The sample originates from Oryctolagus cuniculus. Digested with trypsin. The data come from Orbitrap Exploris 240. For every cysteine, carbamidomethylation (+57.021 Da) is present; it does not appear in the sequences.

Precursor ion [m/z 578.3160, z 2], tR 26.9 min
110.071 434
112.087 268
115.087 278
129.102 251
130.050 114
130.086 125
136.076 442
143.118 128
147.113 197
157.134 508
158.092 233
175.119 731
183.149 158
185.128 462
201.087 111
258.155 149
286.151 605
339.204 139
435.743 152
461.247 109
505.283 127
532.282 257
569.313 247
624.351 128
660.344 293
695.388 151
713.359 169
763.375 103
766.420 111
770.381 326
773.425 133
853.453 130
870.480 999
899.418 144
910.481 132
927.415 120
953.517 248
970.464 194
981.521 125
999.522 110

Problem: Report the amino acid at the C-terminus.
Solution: That is arginine (R).

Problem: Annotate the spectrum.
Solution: 112.087: Imm-R-NH3, 130.050: b1, 158.092: y1-NH3, 175.119: y1, 258.155: a2, 286.151: b2, 339.204: internal-PLQ, 435.743: y9++, 461.247: y5, 505.283: y10-NH3++, 532.282: y6, 569.313: prec-H2O++, 624.351: b5, 660.344: y7, 695.388: b6, 766.420: b7, 773.425: y8, 853.453: b8, 870.480: y9, 910.481: b9, 953.517: a10, 981.521: b10

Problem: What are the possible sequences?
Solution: [+42.0106]-SRPLQAASGAR (99%)

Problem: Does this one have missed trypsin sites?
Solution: Zero missed sites.

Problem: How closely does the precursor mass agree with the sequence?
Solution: Calc. m/z 578.3151, error +1.6 ppm.